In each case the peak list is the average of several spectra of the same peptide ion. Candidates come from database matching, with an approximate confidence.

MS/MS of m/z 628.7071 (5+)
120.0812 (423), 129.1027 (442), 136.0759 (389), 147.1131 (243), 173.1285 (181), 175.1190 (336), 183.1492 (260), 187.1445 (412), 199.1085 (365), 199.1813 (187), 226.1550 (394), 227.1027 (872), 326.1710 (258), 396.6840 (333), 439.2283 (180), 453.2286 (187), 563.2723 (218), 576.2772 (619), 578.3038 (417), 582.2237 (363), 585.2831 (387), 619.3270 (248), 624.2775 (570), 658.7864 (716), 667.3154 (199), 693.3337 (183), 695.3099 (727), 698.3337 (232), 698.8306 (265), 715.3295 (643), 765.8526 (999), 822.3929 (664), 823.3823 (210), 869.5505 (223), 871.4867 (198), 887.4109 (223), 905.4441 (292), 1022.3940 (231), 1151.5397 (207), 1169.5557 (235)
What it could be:
1. C(+57.02)HFHLPIYTPEVLTLCPKCGHDQFQR (confidence 0.90)
Modified residues: carbamidomethylation on C1 | Calculated monoisotopic mass: 3138.4990 Da | Explained intensity: 43% | Bond coverage: 10 of 25 | Source protein: Uncharacterized protein YbeL (ybeL, P0AAT9) | Order not fixed by the main ion series: C1-H4, Y8-T9, P10-E11, V12-C19, G20-H21, Q23-Q25
Marked peaks:
- 175.1190: y1
- 578.3038: y4
- 693.3337: y5
- 887.4109: y7
- 582.2237: b4
- 695.3099: b5
- 396.6840: b6^2+
- 905.4441: b7
- 453.2286: b7^2+
- 1169.5557: b9
- 585.2831: b9^2+
- 698.3337: b11^2+
- 1151.5397: b9-H2O
- 576.2772: b9-H2O^2+
- 667.3154: a5
- 326.1710: PEV internal
- 120.0812: immonium F
- 136.0759: immonium Y
- 698.8306: b11^2+ M+1

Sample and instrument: Sample species: Escherichia coli. Fragment ions were generated by HCD.